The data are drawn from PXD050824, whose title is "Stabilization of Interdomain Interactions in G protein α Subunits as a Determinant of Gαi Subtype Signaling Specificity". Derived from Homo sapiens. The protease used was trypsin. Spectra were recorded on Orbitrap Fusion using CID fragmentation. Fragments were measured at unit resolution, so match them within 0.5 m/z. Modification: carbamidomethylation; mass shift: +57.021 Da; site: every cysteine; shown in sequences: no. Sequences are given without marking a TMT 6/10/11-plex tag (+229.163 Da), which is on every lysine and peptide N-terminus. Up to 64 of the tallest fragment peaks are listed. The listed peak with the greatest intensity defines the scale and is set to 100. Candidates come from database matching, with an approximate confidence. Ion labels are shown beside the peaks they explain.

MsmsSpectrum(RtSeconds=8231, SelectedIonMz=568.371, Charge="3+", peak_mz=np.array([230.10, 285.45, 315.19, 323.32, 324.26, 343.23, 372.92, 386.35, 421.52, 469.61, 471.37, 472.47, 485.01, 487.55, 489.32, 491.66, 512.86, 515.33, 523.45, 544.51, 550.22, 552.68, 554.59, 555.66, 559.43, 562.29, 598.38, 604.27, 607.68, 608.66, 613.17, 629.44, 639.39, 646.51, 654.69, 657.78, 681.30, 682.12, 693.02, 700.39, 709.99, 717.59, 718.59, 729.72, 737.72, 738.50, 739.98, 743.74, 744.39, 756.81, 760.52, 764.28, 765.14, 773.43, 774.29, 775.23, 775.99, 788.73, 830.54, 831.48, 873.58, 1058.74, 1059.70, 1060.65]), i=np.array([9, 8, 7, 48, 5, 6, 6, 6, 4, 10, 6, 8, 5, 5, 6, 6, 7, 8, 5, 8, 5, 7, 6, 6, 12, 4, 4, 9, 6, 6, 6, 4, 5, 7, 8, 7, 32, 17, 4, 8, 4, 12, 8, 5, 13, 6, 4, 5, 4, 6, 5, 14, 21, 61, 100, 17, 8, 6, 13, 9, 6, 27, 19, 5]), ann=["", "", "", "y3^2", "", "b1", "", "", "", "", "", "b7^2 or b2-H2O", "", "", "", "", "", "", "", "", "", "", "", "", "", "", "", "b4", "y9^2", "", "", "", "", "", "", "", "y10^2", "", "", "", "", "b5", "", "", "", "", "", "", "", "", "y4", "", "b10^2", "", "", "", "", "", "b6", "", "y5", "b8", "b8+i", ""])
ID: LFGGLILDIKR - 70% or IFGGLILDIKR - 25%
Precursor neutral mass: 1702.091 Da